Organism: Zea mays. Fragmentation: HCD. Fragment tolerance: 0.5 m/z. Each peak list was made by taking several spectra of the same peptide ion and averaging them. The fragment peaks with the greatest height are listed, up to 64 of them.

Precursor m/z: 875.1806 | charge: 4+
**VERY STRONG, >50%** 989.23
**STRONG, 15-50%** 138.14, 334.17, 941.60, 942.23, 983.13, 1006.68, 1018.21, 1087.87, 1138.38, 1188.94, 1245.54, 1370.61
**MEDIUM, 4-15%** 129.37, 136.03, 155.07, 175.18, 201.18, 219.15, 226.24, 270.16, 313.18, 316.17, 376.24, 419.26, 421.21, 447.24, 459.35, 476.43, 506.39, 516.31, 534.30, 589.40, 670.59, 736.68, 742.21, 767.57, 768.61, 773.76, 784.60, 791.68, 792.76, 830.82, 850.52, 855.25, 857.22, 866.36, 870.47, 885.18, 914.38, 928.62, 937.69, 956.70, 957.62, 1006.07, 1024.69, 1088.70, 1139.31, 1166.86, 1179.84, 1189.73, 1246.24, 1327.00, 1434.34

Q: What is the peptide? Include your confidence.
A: AM(+15.99)DLSPGASYLTTYEHPTSVYGEGIQRPALTR, probability 99%

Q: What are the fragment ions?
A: {"immonium Y": 136.03, "y1": 175.18, "b2-H2O": 201.18, "b2": 219.15, "b3": 334.17, "a4": 419.26, "y7^2": 421.21, "b4": 447.24, "y9^2": 506.39, "b5-H2O": 516.31, "b5": 534.30, "y21^3": 792.76, "y22^3": 830.82, "y23^3": 885.18, "y17^2": 941.60, "y26^3": 956.70, "y27^3": 989.23, "y18^2": 1006.07, "y28^3": 1018.21, "y19^2": 1087.87, "y20^2": 1138.38, "y21^2": 1188.94, "y22^2": 1245.54, "y23^2": 1327.00, "y24^2": 1370.61, "y26^2": 1434.34}

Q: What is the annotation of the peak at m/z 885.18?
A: m/z 885.18 represents y23^3, namely the last 23 residues (YLTTYEHPTSVYGEGIQRPALTR), charge 3+.

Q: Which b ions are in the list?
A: b2, b3, b4 and b5.

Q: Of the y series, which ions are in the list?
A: y1, y7, y9, y17, y18, y19, y20, y21, y22, y23, y24, y26, y27 and y28.